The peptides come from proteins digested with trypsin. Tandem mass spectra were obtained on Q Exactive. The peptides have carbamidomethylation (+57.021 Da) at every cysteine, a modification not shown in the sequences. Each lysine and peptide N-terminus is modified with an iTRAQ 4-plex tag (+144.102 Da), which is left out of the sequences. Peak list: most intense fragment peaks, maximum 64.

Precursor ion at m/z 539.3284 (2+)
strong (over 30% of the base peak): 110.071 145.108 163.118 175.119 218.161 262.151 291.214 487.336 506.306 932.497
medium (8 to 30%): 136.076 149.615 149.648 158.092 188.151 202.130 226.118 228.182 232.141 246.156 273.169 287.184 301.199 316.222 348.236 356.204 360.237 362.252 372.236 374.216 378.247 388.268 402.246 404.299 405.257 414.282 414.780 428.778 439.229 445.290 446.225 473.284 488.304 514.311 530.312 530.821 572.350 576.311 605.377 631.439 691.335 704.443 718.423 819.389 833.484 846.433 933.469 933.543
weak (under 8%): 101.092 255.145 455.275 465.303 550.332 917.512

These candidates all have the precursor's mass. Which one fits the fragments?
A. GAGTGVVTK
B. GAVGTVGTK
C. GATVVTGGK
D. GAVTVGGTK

GATVVTGGK, option C. For the b and y ions, the match counts are 3 for A, 5 for B, 11 for C and 8 for D.

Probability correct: 99%
Identified fragments: 145.11 = tag ion, 202.13 = b1, 273.17 = b2, 291.21 = y1, 348.24 = y2, 356.20 = b3-H2O, 374.22 = b3, 405.26 = y3, 445.29 = a4, 455.28 = b4-H2O, 473.28 = b4, 506.31 = y4, 530.82 = p-NH3^2+, 572.35 = b5, 605.38 = y5, 704.44 = y6